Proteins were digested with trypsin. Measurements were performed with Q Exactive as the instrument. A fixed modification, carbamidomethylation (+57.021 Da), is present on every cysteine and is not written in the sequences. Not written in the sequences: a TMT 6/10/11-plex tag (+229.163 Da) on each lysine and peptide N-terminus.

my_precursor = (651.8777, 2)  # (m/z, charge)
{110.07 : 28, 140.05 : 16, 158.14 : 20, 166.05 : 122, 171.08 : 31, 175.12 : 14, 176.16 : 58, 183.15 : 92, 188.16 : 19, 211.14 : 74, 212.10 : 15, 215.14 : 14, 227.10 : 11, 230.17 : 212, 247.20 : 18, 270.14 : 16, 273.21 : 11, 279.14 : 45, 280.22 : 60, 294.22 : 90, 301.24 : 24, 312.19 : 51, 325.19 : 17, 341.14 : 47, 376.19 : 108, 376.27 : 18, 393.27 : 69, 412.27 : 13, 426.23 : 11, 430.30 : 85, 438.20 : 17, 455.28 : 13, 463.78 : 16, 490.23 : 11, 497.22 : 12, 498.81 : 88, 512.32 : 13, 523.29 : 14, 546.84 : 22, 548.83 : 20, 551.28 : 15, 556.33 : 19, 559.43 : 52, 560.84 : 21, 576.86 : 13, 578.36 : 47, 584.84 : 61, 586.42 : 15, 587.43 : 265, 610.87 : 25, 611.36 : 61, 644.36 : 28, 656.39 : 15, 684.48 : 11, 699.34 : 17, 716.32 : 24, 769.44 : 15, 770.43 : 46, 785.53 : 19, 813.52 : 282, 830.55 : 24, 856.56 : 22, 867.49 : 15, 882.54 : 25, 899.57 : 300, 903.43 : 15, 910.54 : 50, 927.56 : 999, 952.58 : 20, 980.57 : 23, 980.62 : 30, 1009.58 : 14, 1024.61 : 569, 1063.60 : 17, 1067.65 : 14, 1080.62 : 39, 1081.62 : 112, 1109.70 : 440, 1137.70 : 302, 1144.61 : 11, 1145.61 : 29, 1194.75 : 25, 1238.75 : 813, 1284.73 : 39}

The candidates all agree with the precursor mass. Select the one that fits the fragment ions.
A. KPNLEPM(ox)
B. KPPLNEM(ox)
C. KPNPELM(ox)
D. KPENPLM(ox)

Candidate D: KPENPLM(ox). Count of matched b and y ions: 5 for A, 5 for B, 7 for C and 11 for D.

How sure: 99%
Fragment assignments: y1 (166.05) | PL-CO internal (183.15) | PL internal (211.14) | NP internal (212.10) | y2-CH4SO (215.14) | PE internal (227.10) | cleaved tag (230.17) | y2 (279.14) | y3-CH4SO (312.19) | NPL internal (325.19) | PEN internal (341.14) | y3 (376.19) | y4-CH4SO (426.23) | PENP internal (438.20) | b4-H2O²⁺ (455.28) | y4 (490.23) | PENPL internal (551.28) | a1 (559.43) | b6-NH3²⁺ (560.84) | b1 (587.43) | b2 (684.48) | y6 (716.32) | a3 (785.53) | b3 (813.52) | a4 (899.57) | b4-NH3 (910.54) | b4 (927.56) | b5 (1024.61) | a6 (1109.70) | b6 (1137.70)